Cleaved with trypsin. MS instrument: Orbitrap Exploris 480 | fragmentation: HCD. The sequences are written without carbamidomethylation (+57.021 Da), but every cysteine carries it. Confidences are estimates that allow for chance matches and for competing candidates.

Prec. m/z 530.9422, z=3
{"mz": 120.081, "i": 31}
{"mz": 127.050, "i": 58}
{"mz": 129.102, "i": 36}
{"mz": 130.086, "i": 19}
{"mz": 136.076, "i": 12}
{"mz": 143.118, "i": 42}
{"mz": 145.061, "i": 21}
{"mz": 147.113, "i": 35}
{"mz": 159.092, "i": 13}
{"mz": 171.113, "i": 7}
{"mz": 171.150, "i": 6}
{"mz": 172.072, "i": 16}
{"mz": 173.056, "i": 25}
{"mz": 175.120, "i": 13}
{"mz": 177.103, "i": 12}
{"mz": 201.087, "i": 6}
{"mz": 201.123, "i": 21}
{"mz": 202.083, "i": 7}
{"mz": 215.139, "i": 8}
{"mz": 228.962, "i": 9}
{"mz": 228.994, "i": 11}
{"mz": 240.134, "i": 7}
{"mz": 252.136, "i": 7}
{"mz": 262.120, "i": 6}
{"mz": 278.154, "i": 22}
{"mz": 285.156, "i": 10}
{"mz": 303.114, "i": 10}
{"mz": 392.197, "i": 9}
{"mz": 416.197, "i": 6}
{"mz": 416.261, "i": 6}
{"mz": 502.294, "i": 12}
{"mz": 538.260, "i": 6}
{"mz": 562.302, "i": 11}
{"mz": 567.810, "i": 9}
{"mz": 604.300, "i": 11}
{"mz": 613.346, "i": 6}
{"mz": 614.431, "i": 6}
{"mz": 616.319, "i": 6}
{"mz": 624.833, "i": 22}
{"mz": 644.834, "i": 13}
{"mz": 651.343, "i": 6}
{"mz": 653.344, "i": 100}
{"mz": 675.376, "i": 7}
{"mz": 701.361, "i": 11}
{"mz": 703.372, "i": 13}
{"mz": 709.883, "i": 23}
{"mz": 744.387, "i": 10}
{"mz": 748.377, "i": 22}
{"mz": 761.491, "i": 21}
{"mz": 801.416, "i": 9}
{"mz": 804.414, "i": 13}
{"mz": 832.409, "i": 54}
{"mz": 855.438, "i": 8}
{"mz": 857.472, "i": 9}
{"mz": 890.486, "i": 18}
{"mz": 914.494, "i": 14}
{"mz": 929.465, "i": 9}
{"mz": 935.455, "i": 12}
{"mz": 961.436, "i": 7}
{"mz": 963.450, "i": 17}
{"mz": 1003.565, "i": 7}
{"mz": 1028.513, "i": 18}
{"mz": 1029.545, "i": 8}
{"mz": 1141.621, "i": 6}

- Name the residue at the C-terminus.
  Lysine, written K.

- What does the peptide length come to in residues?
  The peptide has 14 residues.

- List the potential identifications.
  GDLGNMLK[Methyl]WGLNMK
ID confidence: strong

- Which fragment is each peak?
  653.344: y11^2+, 129.102: y1-H2O, 147.113: y1, 173.056: b2, 709.883: y12^2+, 624.833: y10^2+, 748.377: y6, 278.154: y2, 145.061: a2, 130.086: y1-NH3, 890.486: y7, 644.834: y11-NH3^2+, 159.092: W immonium, 502.294: y8^2+, 562.302: y5, 701.361: y12-NH3^2+, 303.114: internal-GNM, 285.156: internal-LGN, 392.197: y3, 567.810: y9^2+, 1003.565: y8, 616.319: y10-NH3^2+, 416.197: internal-LGNM

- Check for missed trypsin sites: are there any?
  No.